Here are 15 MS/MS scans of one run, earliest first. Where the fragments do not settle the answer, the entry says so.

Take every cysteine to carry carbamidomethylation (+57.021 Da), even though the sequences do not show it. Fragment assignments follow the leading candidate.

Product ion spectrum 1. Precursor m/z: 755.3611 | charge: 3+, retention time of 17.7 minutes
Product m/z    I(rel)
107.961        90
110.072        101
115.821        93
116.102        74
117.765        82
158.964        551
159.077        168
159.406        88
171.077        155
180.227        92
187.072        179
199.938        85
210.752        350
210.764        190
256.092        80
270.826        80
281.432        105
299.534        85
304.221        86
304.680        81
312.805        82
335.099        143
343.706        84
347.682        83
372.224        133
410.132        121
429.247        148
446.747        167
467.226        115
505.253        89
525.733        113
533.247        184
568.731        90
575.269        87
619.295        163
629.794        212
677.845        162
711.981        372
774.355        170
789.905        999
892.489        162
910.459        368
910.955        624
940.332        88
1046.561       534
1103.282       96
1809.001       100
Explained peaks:
372.224  y4
429.247  y5
892.489  y10
446.747  y10++
1046.561  y12
789.905  y18++
910.459  y21++
187.072  b2
159.077  a2
533.247  int(P(+15.99)GAPGH)
110.072  imm H
910.955  y21++ M+1
Possible peptides:
1) GENGSP(+15.99)GAP(+15.99)GAPGHPGPP(+15.99)GPVGPAGK [0.15]
2) GENGSP(+15.99)GAPGAP(+15.99)GHPGPP(+15.99)GPVGPAGK [0.15]
The peaks do not settle the modification site.

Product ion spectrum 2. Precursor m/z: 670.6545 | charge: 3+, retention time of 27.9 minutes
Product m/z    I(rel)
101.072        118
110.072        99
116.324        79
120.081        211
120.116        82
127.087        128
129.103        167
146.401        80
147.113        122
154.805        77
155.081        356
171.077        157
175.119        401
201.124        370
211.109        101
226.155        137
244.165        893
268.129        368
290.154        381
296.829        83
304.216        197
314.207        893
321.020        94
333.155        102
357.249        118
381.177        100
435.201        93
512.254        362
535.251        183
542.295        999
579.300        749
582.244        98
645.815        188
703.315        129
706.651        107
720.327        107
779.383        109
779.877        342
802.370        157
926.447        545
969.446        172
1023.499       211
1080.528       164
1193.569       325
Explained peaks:
175.119  y1
579.300  y5
290.154  y5++
926.447  y8
1023.499  y9
512.254  y9++
1080.528  y10
1193.569  y11
645.815  y12++
779.383  y15++
720.327  b8
435.201  b5-H2O
969.446  b11-H2O
101.072  a1
268.129  int(GPP(+15.99))
381.177  int(PP(+15.99)GP(+15.99))
535.251  int(PP(+15.99)GP(+15.99)PG)
110.072  imm H
120.081  imm F
Possible peptides:
1) QGPP(+15.99)GP(+15.99)PGPP(+15.99)GPP(+15.99)SFP(+15.99)GPHR [0.15]
2) QGP(+15.99)PGPP(+15.99)GPP(+15.99)GPP(+15.99)SFP(+15.99)GPHR [0.15]
The peaks do not settle the modification site.

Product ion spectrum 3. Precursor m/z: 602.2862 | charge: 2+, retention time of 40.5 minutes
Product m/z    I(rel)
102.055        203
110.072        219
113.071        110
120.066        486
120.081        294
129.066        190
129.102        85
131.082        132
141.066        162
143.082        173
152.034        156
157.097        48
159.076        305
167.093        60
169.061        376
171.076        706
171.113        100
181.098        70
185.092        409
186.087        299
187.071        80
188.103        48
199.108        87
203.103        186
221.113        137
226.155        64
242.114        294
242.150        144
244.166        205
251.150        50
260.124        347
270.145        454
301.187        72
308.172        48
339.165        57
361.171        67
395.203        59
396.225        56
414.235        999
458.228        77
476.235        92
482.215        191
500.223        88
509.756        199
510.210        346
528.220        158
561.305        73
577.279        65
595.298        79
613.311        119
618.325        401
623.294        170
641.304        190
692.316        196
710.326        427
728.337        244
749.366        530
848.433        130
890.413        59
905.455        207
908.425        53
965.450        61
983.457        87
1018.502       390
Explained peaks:
120.066  y1
221.113  y2
476.235  y5
187.071  b2
528.220  b5
641.304  b6
728.337  b7
983.457  b10
203.103  y2-H2O
260.124  y3-H2O
361.171  y4-H2O
458.228  y5-H2O
169.061  b2-H2O
510.210  b5-H2O
623.294  b6-H2O
710.326  b7-H2O
908.425  b9-H2O
965.450  b10-H2O
102.055  a1
159.076  a2
500.223  a5
613.311  a6
308.172  int(GHL)
395.203  int(GHLS)
110.072  imm H
120.081  imm F
Possible peptides:
1) EGFGHLSPTGTT [0.99]
Modifications: none
Molecular formula: C52H78N14O19
Calculated mass: 1202.5568 Da
Backbone bonds with an ion: 6 of 11
From protein: Fibrinogen gamma chain (FGG, P02679)
Protein's organism: Homo sapiens
Residues whose order the peaks leave open: E1-G2, F3-H5, P8-G10

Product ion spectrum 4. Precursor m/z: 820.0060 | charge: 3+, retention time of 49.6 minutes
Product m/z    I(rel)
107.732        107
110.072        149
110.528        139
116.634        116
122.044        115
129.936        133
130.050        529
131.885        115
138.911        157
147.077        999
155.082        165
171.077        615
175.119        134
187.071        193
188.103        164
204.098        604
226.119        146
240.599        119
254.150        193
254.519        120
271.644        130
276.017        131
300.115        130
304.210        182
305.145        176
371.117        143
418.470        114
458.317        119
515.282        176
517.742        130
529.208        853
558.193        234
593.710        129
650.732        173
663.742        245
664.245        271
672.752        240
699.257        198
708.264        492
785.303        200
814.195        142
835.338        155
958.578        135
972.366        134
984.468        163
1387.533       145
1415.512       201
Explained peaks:
147.077  y1
204.098  y2
305.145  y3
515.282  y5
558.193  b8++
593.710  b9++
672.752  b11++
1415.512  b12
708.264  b12++
785.303  b14++
972.366  b17++
130.050  y1-NH3
187.071  y2-NH3
300.115  b2-NH3
663.742  b11-H2O++
699.257  b12-H2O++
1387.533  a12
155.082  int(PG)
226.119  int(APG)
254.150  int(PGV)
529.208  int(PGVCD)
110.072  imm H
664.245  b11-H2O++ M+1
Possible peptides:
1) CRPCDCHEAGTAPGVCDPLTGQ [0.90]
Modifications: only the fixed ones
Molecular formula: C96H152N32O36S4
Calculated mass: 2456.9930 Da
Backbone bonds with an ion: 9 of 21
From protein: Laminin subunit alpha-5 (LAMA5, O15230)
Protein's organism: Homo sapiens
Residues whose order the peaks leave open: C1-E8, G10-T11, P13-G14, V15-D17, P18-L19

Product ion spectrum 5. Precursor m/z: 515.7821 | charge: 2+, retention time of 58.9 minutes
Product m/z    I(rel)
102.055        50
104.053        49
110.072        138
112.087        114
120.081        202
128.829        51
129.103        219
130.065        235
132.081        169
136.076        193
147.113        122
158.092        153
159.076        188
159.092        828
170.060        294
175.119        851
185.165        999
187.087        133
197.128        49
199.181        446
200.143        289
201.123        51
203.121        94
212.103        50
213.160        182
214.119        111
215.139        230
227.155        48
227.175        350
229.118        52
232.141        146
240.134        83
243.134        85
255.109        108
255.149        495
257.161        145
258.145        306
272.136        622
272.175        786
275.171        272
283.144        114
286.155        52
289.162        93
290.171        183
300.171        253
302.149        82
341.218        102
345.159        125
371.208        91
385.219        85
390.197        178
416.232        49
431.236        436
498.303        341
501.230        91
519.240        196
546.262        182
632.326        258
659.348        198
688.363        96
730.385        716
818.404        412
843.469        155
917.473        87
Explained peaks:
147.113  y1
275.171  y2
390.197  y3
519.240  y4
632.326  y5
818.404  y6
917.473  y7
213.160  b2
129.103  y1-H2O
257.161  y2-H2O
258.145  y2-NH3
501.230  y4-H2O
185.165  a2
102.055  imm E
159.092  imm W
Possible peptides:
1) IVWLEDQK [0.99]
Modifications: none
Molecular formula: C48H75N11O14
Calculated mass: 1029.5495 Da
Backbone bonds with an ion: 7 of 7
From protein: RNA transcription, translation and transport factor protein (RTRAF, Q9Y224)
Protein's organism: Homo sapiens
Residues whose order the peaks leave open: none

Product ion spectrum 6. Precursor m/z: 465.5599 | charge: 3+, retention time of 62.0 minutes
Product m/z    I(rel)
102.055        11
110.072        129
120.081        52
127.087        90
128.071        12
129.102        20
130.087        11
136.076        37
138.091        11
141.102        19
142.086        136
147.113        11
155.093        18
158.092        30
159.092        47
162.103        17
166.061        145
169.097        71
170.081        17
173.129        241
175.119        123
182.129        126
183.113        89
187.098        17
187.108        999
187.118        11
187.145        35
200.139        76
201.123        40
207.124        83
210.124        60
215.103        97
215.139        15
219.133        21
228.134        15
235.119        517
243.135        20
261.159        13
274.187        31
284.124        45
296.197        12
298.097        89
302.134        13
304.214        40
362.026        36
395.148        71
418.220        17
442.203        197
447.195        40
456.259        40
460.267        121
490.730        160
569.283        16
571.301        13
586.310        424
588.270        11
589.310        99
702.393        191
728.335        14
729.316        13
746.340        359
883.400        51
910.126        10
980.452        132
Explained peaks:
175.119  y1
418.220  y3
586.310  y5
746.340  y6
883.400  y7
442.203  y7++
980.452  y8
490.730  y8++
215.103  b2
302.134  b3
158.092  y1-NH3
569.283  y5-NH3
729.316  y6-NH3
284.124  b3-H2O
187.108  a2
141.102  int(PA-CO)
169.097  int(PA)
173.129  int(SI-CO)
183.113  int(SI-H2O)
201.123  int(SI)
207.124  int(PH-CO)
235.119  int(PH)
298.097  int(HC)
395.148  int(PHC)
110.072  imm H
159.092  imm W
Possible peptides:
1) DVSIPHCPAGWR [0.99]
Modifications: only the fixed ones
Molecular formula: C61H91N19O17S
Calculated mass: 1393.6561 Da
Backbone bonds with an ion: 8 of 11
From protein: Collagen alpha-2(IV) chain (COL4A2, P08572)
Protein's organism: Homo sapiens
Residues whose order the peaks leave open: D1-V2, P8-A9, G10-W11

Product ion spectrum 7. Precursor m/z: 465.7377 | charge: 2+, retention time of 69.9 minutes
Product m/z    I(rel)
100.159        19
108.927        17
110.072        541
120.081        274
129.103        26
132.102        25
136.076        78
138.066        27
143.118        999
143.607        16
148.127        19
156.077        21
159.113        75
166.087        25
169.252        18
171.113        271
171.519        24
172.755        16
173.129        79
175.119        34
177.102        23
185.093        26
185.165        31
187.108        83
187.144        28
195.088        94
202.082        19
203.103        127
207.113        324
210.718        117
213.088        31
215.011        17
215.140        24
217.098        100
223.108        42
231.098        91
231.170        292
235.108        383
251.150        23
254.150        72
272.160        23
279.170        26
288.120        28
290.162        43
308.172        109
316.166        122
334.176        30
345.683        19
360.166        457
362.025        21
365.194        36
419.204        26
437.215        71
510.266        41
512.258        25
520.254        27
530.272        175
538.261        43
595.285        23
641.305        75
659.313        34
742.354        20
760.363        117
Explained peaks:
166.087  y1
223.108  y2
360.166  y3
530.272  y5
659.313  y6
760.363  y7
171.113  b2
272.160  b3
641.305  y6-H2O
742.354  y7-H2O
254.150  b3-H2O
345.683  b7-H2O++
143.118  a2
187.144  int(LT-CO)
195.088  int(HG)
203.103  int(TE-CO)
213.088  int(TE-H2O)
215.140  int(LT)
231.098  int(TE)
251.150  int(LH)
288.120  int(TEG)
308.172  int(GLH)
365.194  int(GLHG)
437.215  int(EGLH)
110.072  imm H
120.081  imm F
Possible peptides:
1) GLTEGLHGF [0.99]
Modifications: none
Molecular formula: C42H63N11O13
Calculated mass: 929.4607 Da
Backbone bonds with an ion: 6 of 8
From protein: Superoxide dismutase [Cu-Zn] (SOD1, P00441)
Protein's organism: Homo sapiens
Residues whose order the peaks leave open: G1-L2, G5-L6

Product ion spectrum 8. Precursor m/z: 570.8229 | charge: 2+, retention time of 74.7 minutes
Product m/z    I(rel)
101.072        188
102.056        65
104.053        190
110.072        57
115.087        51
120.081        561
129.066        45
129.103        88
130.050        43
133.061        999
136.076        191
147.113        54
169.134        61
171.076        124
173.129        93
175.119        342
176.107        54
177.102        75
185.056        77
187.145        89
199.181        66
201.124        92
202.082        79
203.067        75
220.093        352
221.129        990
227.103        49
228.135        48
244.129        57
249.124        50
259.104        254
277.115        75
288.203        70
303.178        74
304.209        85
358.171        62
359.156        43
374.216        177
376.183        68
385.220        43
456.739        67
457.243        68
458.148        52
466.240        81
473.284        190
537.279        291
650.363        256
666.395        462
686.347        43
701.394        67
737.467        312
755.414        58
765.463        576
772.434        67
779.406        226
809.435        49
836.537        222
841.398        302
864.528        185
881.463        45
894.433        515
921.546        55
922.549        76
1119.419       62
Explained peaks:
133.061  y1
220.093  y2
277.115  y3
376.183  y4
385.220  b3
666.395  b6
765.463  b7
864.528  b8
921.546  b9
202.082  y2-H2O
203.067  y2-NH3
259.104  y3-H2O
358.171  y4-H2O
359.156  y4-NH3
457.243  y5-H2O
737.467  a7
836.537  a8
244.129  int(VGS)
Possible peptides:
1) DRLPLAVVGSN [0.99]
Modifications: none
Molecular formula: C49H85N15O16
Calculated mass: 1139.6299 Da
Backbone bonds with an ion: 6 of 10
From protein: Septin-7 (SEPTIN7, Q16181)
Protein's organism: Homo sapiens
Residues whose order the peaks leave open: D1-L3, P4-A6

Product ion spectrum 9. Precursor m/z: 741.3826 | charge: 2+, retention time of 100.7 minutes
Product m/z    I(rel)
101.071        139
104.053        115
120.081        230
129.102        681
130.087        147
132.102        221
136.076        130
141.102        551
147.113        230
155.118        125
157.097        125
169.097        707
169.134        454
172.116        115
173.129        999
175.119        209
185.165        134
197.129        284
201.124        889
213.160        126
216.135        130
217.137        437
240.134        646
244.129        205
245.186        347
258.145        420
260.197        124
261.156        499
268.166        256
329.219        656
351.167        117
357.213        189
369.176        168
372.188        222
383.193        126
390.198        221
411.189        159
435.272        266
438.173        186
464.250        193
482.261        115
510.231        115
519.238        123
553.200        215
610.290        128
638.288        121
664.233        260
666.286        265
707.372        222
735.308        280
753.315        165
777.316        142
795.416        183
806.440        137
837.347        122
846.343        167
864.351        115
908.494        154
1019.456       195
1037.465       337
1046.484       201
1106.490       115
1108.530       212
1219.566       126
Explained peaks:
132.102  y1
245.186  y2
201.124  b2
258.145  b3
357.213  b4
1037.465  b10
519.238  b10++
1108.530  y10-NH3
240.134  b3-H2O
1019.456  b10-H2O
510.231  b10-H2O++
1219.566  b12-H2O
610.290  b12-H2O++
173.129  a2
329.219  a4
244.129  int(SGV)
372.188  int(SGVQ)
438.173  int(QDGH)
101.071  imm Q
Possible peptides:
1) LSGVQDGHQDISLL [0.80]

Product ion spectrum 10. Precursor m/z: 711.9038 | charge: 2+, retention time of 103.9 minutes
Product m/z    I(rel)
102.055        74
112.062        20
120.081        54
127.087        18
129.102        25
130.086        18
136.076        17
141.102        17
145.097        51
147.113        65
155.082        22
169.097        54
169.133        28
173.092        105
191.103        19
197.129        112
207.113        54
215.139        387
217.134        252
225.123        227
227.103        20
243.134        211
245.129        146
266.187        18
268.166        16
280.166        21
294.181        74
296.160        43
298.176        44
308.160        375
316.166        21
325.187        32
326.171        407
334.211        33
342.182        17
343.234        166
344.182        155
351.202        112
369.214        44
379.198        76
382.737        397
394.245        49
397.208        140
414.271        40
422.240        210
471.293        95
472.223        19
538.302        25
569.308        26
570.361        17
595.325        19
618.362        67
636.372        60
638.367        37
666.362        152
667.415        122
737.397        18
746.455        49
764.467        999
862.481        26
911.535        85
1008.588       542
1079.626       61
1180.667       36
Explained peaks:
147.113  y1
343.234  y3
414.271  y4
471.293  y5
570.361  y6
667.415  y7
334.211  y7++
764.467  y8
382.737  y8++
911.535  y9
1008.588  y10
1079.626  y11
1180.667  y12
243.134  b2
344.182  b3
129.102  y1-H2O
130.086  y1-NH3
225.123  b2-H2O
326.171  b3-H2O
397.208  b4-H2O
102.055  a1
215.139  a2
141.102  int(AP-CO)
145.097  int(TA-CO)
155.082  int(TA-H2O)
169.097  int(AP)
169.133  int(PV-CO)
173.092  int(TA)
197.129  int(PV)
217.134  int(PF-CO)
245.129  int(PF)
268.166  int(APV)
294.181  int(PPV)
316.166  int(APF)
325.187  int(PVGA)
342.182  int(PFP)
351.202  int(PPVG)
422.240  int(PPVGA)
538.302  int(PFPPV)
595.325  int(PFPPVG)
120.081  imm F
Possible peptides:
1) ELTAPFPPVGAPVK [0.99]
Modifications: none
Molecular formula: C68H107N15O18
Calculated mass: 1421.7919 Da
Backbone bonds with an ion: 11 of 13
From protein: Collagen alpha-1(VIII) chain (COL8A1, P27658)
Protein's organism: Homo sapiens
Residues whose order the peaks leave open: E1-L2, P12-V13

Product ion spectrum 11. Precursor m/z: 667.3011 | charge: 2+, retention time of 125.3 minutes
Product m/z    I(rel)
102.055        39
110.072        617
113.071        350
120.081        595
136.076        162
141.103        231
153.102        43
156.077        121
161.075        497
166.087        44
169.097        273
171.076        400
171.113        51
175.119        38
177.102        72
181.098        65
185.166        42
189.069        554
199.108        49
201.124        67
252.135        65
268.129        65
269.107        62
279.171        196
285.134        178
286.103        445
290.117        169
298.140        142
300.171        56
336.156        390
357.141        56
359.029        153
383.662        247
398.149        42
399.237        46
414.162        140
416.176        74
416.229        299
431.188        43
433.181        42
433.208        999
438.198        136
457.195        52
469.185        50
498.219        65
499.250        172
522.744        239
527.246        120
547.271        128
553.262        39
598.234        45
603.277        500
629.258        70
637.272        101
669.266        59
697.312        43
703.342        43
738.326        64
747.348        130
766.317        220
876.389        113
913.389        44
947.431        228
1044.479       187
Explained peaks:
279.171  y2
416.229  y3
547.271  y4
747.348  y6
876.389  y7
947.431  y8
1044.479  y9
522.744  y9++
189.069  b2
290.117  b3
161.075  a2
298.140  int(PAE)
398.149  int(EMH)
416.176  int(MHF)
469.185  int(AEMH)
498.219  int(PAEAE)
629.258  int(PAEAEM)
102.055  imm E
110.072  imm H
120.081  imm F
Possible peptides:
1) GMTPAEAEMHFL [0.99]
Modifications: none
Molecular formula: C58H88N14O18S2
Calculated mass: 1332.5842 Da
Backbone bonds with an ion: 8 of 11
From protein: Band 4.1-like protein 3 (EPB41L3, Q9Y2J2)
Protein's organism: Homo sapiens
Residues whose order the peaks leave open: G1-M2, A7-E8, F11-L12

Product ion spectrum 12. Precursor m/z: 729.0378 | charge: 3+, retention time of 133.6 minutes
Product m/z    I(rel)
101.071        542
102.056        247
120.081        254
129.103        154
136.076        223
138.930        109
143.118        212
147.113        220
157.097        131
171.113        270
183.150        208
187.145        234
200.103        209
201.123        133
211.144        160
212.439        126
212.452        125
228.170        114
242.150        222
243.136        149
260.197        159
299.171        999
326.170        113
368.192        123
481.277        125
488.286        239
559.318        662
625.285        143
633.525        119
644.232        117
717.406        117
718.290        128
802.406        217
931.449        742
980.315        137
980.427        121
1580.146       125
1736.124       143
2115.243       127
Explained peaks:
147.113  y1
260.197  y2
488.286  y4
559.318  y5
802.406  y7
931.449  y8
171.113  b2
299.171  b3
129.103  y1-H2O
481.277  b5-H2O
143.118  a2
183.150  int(PL-CO)
200.103  int(AQ)
201.123  int(LS)
211.144  int(PL)
242.150  int(QL)
243.136  int(LE)
326.170  int(PLD)
101.071  imm Q
102.056  imm E
Possible peptides:
1) VAQLSPLDSETLENEANNIK [0.90]
Modifications: none
Molecular formula: C92H153N25O36
Calculated mass: 2184.0910 Da
Backbone bonds with an ion: 8 of 19
From protein: Laminin subunit gamma-1 (LAMC1, P11047)
Protein's organism: Homo sapiens
Residues whose order the peaks leave open: V1-A2, L4-L12, N14-E15

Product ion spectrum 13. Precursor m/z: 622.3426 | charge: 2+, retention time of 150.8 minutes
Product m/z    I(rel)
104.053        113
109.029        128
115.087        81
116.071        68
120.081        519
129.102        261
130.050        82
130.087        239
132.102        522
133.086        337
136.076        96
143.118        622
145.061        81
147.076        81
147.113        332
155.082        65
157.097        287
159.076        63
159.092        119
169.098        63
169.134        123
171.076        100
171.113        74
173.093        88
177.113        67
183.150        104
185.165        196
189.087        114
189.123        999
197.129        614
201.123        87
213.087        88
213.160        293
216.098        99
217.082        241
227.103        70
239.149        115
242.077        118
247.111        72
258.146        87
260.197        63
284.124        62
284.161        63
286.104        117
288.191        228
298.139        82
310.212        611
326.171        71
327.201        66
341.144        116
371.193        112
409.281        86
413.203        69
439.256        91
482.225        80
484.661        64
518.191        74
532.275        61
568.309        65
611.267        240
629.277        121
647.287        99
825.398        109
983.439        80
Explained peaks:
132.102  y1
189.123  y2
288.191  y3
217.082  b2
647.287  b6
171.113  y2-H2O
286.104  b3-H2O
629.277  b6-H2O
825.398  b8-H2O
189.087  a2
310.212  int(PVI)
326.171  int(EPV)
409.281  int(PVIV)
439.256  int(EPVI)
Possible peptides:
1) ESSLTEPVIVGL [0.85]
Modifications: none
Molecular formula: C55H94N12O20
Calculated mass: 1242.6707 Da
Backbone bonds with an ion: 5 of 11
From protein: Serine/threonine-protein phosphatase 2A 56 kDa regulatory subunit delta isoform (PPP2R5D, Q14738)
Protein's organism: Homo sapiens
Residues whose order the peaks leave open: E1-S2, S3-E6, P7-I9

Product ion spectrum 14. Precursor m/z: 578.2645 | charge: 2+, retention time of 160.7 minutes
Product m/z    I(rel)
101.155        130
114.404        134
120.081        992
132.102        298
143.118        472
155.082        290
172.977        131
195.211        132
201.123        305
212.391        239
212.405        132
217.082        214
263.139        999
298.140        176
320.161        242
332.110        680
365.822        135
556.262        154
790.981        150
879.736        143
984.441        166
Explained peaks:
263.139  y2
320.161  y3
217.082  b2
332.110  b3
155.082  int(GP)
120.081  imm F
Possible peptides:
1) SEDLLDYGPF [0.75]

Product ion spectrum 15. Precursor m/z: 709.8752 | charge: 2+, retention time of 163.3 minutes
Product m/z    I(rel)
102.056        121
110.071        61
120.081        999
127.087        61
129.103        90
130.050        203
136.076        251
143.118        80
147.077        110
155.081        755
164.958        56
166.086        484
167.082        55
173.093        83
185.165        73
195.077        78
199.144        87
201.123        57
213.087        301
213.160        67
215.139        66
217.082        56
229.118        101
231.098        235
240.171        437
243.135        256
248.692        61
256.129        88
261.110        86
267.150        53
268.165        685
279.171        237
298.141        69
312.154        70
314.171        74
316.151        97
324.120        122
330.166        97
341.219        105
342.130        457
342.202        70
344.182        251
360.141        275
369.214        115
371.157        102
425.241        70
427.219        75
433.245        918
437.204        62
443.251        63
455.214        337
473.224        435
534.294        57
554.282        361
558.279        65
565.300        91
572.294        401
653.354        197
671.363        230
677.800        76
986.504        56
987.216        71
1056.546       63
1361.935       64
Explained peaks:
166.086  y1
279.171  y2
433.245  y4
534.294  y5
231.098  b2
360.141  b3
473.224  b4
572.294  b5
671.363  b6
986.504  b9
213.087  b2-H2O
342.130  b3-H2O
455.214  b4-H2O
554.282  b5-H2O
653.354  b6-H2O
102.056  a1
127.087  int(PG-CO)
155.081  int(PG)
185.165  int(LV-CO)
199.144  int(VV)
213.160  int(LV)
215.139  int(EL-CO)
217.082  int(DT)
243.135  int(EL)
256.129  int(TPG)
268.165  int(PGI)
298.141  int(VDT-H2O)
314.171  int(VVD)
316.151  int(VDT)
342.202  int(ELV)
344.182  int(TEL)
369.214  int(TPGI)
371.157  int(DTPG)
443.251  int(TELV)
120.081  imm F
Possible peptides:
1) ETELVVVDTPGIF [0.99]
Modifications: none
Molecular formula: C65H103N13O22
Calculated mass: 1417.7341 Da
Backbone bonds with an ion: 9 of 12
From protein: GTPase IMAP family member 4 (GIMAP4, Q9NUV9)
Protein's organism: Homo sapiens
Residues whose order the peaks leave open: E1-T2, V7-D8, P10-G11

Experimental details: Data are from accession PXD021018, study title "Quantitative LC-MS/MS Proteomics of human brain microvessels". Sample organism: Homo sapiens. The sample: material: brain microvessels; extract: tryptic peptides (FASP). Peptides were generated by digestion with trypsin. Tandem mass spectra were obtained on Q Exactive HF by means of HCD fragmentation.